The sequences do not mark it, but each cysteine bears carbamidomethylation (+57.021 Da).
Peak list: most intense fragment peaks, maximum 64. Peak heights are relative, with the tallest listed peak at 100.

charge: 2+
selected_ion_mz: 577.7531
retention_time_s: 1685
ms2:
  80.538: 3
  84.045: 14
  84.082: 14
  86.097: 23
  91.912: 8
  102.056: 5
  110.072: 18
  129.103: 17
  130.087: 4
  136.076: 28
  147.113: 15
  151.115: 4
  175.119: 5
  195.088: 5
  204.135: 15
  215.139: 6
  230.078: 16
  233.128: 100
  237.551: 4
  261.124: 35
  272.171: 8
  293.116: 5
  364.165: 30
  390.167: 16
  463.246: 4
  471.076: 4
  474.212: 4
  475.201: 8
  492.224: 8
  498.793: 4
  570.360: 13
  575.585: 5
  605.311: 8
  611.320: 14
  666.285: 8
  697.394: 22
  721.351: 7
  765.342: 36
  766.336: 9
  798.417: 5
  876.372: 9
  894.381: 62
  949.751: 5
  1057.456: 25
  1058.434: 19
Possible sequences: {"PYECLQCGK": 0.70, "PYECIQCGK": 0.30}
These differ only by I and L, which have the same mass.
Peak labels, assuming the first: 147.113 -> y_1; 204.135 -> y_2; 364.165 -> y_3; 492.224 -> y_4; 605.311 -> y_5; 765.342 -> y_6; 894.381 -> y_7; 1057.456 -> y_8; 261.124 -> b_2; 390.167 -> b_3; 129.103 -> y_1-H2O; 130.087 -> y_1-NH3; 474.212 -> y_4-H2O; 475.201 -> y_4-NH3; 876.372 -> y_7-H2O; 233.128 -> a_2; 293.116 -> int(YE); 84.045 -> Imm-E-H2O; 84.082 -> Imm-K-NH3; 86.097 -> Imm-L/I; 102.056 -> Imm-E; 136.076 -> Imm-Y

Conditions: Sample species: Homo sapiens. Sample conditions: strain: U2OS; extract: His10-SUMO-2 conjugate purification (denaturing). Protein cleavage by trypsin. Peptides were fragmented with HCD.